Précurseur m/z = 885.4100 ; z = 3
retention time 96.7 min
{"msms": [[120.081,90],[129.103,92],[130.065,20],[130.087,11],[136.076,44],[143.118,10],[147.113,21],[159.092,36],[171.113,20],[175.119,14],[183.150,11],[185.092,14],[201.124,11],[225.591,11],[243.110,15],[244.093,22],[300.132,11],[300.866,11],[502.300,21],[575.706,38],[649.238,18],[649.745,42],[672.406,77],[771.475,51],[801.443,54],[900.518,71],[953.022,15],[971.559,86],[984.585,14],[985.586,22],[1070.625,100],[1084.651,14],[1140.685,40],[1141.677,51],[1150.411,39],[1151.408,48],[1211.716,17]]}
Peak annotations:
  1070.625 y10
  129.103 y1-H2O
  120.081 immonium F
  971.559 y9
  672.406 y6
  900.518 y8
  801.443 y7
  1151.408 b10 13C
  1150.411 b10
  159.092 immonium W
  244.093 b2
  502.300 y4
  147.113 y1
  171.113 internal VA
  243.110 internal NQ
  201.124 internal TV
  130.087 y1-NH3
  143.118 internal VA-CO
Suggested sequence: DQGQC[Carbamidomethyl]GSC[Carbamidomethyl]WAFSTVVAVEGINQIK - probable, 90%
Molecular formula: C113H176N32O38S2; Bonds covered: 9 of 23; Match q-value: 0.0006; Species: Solanum lycopersicum; Precursor neutral mass: 2653.208 Da; Stretches of unproven order: D1-Q2, G3-A10, F11-V14, G19-I20, N21-I23
Further peaks fit a co-eluting peptide: DGDDASPAPSAAGSQLAGVNVAELLVAR [z=3] - y1 175.119, y7 771.475, y9 984.585, y11 1140.685, y12 1211.716

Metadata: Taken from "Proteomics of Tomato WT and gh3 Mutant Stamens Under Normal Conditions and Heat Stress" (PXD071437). Species of origin: Solanum lycopersicum. Conditions of this sample: strain: Micro-Tom; material: stamens from 10 mm floral buds. Enzyme: trypsin. The experiment used Q Exactive as its mass spectrometer.